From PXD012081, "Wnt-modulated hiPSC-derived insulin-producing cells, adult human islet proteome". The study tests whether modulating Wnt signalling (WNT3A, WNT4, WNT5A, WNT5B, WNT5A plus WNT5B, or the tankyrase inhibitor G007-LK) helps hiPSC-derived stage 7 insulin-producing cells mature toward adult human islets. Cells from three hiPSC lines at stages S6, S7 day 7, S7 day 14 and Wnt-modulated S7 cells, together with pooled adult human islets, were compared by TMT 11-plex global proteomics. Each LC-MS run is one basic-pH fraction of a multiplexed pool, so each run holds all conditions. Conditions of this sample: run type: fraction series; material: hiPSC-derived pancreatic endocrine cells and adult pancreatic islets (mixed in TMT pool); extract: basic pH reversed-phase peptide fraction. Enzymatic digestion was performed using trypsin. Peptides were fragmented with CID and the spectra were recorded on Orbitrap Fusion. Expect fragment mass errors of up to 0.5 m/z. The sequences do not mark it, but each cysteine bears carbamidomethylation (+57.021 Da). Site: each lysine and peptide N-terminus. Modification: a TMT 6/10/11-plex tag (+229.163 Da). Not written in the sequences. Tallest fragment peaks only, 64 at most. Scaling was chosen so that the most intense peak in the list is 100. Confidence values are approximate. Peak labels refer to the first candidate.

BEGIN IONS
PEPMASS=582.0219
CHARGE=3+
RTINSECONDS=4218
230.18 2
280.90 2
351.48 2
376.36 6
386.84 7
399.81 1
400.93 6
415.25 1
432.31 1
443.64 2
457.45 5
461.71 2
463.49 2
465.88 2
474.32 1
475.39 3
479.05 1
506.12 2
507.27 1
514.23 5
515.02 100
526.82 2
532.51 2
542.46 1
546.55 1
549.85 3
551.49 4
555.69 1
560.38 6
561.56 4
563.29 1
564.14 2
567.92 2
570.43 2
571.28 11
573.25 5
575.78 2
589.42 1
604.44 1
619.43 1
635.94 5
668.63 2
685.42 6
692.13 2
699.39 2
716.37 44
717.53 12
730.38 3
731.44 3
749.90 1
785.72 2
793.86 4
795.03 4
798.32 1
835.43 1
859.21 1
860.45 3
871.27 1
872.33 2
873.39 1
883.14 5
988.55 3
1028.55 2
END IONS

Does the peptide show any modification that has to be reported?
Modifications to report: none.

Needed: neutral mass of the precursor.
1743.044 Da, which is the difference m/z − 1.00728 multiplied by 3.

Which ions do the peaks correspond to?
b2++ 351.48
b3++ 400.93
b4++ 457.45
b5++ 515.02
y10-NH3++ 571.28
y6 716.37
y6 isotope 717.53

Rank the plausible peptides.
{"KNVIDPPIYAR": "99%"}

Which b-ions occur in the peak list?
b2, b3, b4 and b5.

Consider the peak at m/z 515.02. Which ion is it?
m/z 515.02 is assigned as b5++, that is, the first 5 residues (KNVID), charge 2+.

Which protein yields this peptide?
EGF-like repeat and discoidin I-like domain-containing protein 3 (EDIL3, O43854), residues 444 to 454.

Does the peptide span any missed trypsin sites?
1 altogether: after K1.